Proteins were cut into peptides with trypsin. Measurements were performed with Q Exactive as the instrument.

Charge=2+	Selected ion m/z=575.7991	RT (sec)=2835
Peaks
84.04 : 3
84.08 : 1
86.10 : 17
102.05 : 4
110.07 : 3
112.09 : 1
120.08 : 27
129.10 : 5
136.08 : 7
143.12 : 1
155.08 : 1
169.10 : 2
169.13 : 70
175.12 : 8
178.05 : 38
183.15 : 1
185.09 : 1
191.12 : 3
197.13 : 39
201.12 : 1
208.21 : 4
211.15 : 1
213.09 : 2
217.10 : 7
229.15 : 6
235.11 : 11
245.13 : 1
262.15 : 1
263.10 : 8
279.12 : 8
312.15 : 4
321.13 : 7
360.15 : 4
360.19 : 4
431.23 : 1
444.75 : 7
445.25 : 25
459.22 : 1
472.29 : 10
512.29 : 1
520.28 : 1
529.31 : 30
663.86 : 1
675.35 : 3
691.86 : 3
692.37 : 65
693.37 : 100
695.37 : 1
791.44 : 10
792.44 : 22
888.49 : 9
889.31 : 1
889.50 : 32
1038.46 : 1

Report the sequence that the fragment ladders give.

For the precursor at m/z 575.7991 in charge state 2+, the neutral mass is 1149.584 Da.

y series, C-terminal end first, starting from the mass of water plus a proton (19.018):
y1 175.12: +156.10 = R
y2 262.15: +87.03 = S
y4 472.29: +210.14 = a mass that would fit L/I + P
y5 529.31: +57.02 = G
y6 692.37: +163.06 = Y
y7 791.44: +99.07 = V
y8 888.49: +97.05 = P
Remaining mass between the last y ion and MH+: 262.10 = a mass that would fit D + F, or M + M

We read the b series from the N-terminus, starting from a proton (1.007):
b2 263.10: +262.09 = a mass that would fit D + F, or M + M
b3 360.15: +97.05 = P
b4 459.22: +99.07 = V

That gives {262.09}PVYG{210.14}SR; these steps do not settle the rest.

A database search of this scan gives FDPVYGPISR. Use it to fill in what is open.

Gap 262.09 -> FD (262.095)
Gap 210.14 -> PI (210.137)
Calculated mass 1149.582 Da; observed 1149.584 Da.

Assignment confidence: 99%
Ions assigned:
86.10,imm(L/I)
112.09,imm(R-NH3)
120.08,imm(F)
136.08,imm(Y)
175.12,y1
235.11,a2
245.13,y2-NH3
262.15,y2
263.10,b2
312.15,int. DPV
360.15,b3
360.19,int. PVY
431.23,a4
444.75,y8++
459.22,b4
472.29,y4
512.29,y5-NH3
529.31,y5
675.35,y6-NH3
692.37,y6
791.44,y7
888.49,y8